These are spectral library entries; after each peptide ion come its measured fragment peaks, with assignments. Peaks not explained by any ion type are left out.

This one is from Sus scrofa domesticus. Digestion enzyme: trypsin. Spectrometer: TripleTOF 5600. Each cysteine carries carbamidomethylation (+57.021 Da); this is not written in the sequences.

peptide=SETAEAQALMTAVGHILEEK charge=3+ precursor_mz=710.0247
'189.086' '571' a(2)
'217.080' '428' b(2)
'300.117' '571' b(3)-H2O
'371.156' '285' b(4)-H2O
'518.201' '285' b(5)
'631.379' '437' y(5)
'770.407' '428' y(14)^2+
'805.935' '714' y(15)^2+
'825.454' '999' y(7)
'870.469' '714' y(16)^2+
'883.425' '294' b(9)-H2O
'995.565' '429' y(9)
'1096.601' '857' y(10)
'1227.639' '714' y(11)
'1340.706' '285' y(12)
'1411.740' '285' y(13)
'1911.980' '428' y(18)
Confidence: firm

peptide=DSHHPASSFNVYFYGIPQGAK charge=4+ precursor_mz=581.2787
'120.080' '219' imm(F)
'136.076' '428' imm(Y)
'226.118' '53' internal PQ
'262.118' '28' internal FN
'275.171' '87' y(3)
'283.142' '168' internal PQG
'311.138' '50' internal YF
'322.113' '23' b(3)-H2O
'340.125' '56' b(3)
'354.176' '85' internal PQGA
'368.160' '56' internal FYG
'385.218' '23' y(4)-H2O
'386.203' '38' y(4)-NH3
'403.230' '34' y(4)
'449.188' '57' a(4)
'477.184' '157' b(4)
'483.259' '24' y(5)-NH3
'500.282' '999' y(5)
'531.724' '31' b(10)-H2O^2+
'532.218' '25' b(10)-NH3^2+
'604.272' '42' internal PASSFN
'613.366' '70' y(6)
'645.274' '73' b(6)
'670.387' '481' y(7)
'714.293' '29' b(7)-H2O
'732.306' '44' b(7)
'801.328' '43' b(8)-H2O
'819.339' '37' b(8)
'833.450' '440' y(8)
'938.412' '70' a(9)
'948.398' '46' b(9)-H2O
'966.407' '60' b(9)
'980.519' '333' y(9)
'1052.456' '50' a(10)
'1080.451' '650' b(10)
'1143.579' '39' y(10)
'1151.524' '93' a(11)
'1161.505' '61' b(11)-H2O
'1179.518' '584' b(11)
'1314.587' '33' a(12)
'1342.583' '157' b(12)
'1489.650' '90' b(13)
'1709.735' '44' b(15)
Confidence: firm

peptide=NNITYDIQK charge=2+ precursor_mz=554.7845
'129.102' '68' y(1)-H2O
'147.114' '113' y(1)
'212.066' '175' b(2)-NH3
'229.093' '557' b(2)
'275.169' '68' y(2)
'342.183' '114' b(3)
'380.148' '91' internal TYD
'388.254' '91' y(3)
'503.287' '136' y(4)
'546.279' '110' prec-NH3^2+
'666.349' '424' y(5)
'749.369' '68' y(6)-H2O
'767.394' '999' y(6)
'880.490' '202' y(7)
Confidence: firm

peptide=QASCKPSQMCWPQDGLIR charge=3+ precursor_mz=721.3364
'104.052' '29' imm(M)
'133.043' '22' imm(C(cam))
'159.093' '108' imm(W)
'172.107' '36' a(2)
'200.102' '26' b(2)
'271.178' '22' y(2)-NH3
'313.149' '38' internal PSQ
'341.147' '37' internal PQD
'391.211' '25' y(7)-NH3^2+
'399.728' '157' y(7)^2+
'429.153' '25' b(4)-H2O
'447.174' '22' b(4)
'458.310' '170' y(4)
'557.246' '36' b(5)-H2O
'558.239' '33' b(5)-NH3
'573.335' '128' y(5)
'604.226' '37' internal PSQMC
'655.285' '25' b(6)-NH3
'684.368' '40' y(6)-NH3
'701.390' '108' y(6)
'780.423' '27' y(7)-H2O
'790.300' '26' internal PSQMCW
'794.376' '36' y(13)^2+
'798.444' '999' y(7)
'870.375' '44' b(8)-NH3
'984.521' '218' y(8)
'1001.416' '40' b(9)-NH3
'1018.454' '26' b(9)
'1144.549' '105' y(9)
'1161.460' '83' b(10)-NH3
'1178.487' '51' b(10)
'1275.603' '54' y(10)
'1347.519' '29' b(11)-NH3
'1962.910' '51' y(16)
Confidence: firm